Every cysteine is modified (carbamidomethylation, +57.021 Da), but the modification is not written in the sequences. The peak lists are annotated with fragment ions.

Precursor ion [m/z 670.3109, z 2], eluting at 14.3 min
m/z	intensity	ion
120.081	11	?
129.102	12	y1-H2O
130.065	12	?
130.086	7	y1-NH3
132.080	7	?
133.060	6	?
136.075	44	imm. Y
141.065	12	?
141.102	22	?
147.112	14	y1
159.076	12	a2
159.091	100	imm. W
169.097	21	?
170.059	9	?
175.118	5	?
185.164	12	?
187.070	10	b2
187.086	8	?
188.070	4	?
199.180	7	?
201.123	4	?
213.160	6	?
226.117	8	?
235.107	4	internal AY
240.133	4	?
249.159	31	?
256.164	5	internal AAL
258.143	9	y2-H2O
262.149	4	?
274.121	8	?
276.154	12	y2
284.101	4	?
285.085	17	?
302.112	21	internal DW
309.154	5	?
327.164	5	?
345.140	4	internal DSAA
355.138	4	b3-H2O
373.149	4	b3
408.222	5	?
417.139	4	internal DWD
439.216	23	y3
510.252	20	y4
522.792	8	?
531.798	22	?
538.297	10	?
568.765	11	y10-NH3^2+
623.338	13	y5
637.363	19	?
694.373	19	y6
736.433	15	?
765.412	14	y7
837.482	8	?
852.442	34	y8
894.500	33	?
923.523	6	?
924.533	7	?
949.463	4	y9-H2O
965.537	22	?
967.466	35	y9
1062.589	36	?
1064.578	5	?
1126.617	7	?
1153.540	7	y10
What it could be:
#1 ADWDSAALAYEK [99%]
Monoisotopic mass: 1338.6092 Da; Protein match: Gamma-soluble NSF attachment protein (snpC, Q9U9R7); Species: Dictyostelium discoideum; Measured neutral mass: 1338.607 Da

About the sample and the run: Organisms in this study: Dictyostelium discoideum and Salmonella enterica subsp. enterica serovar Typhimurium str. 14028S. Experimental condition: fraction: gel slice 7. Digest: trypsin. Instrument: Q Exactive (fragmentation by HCD).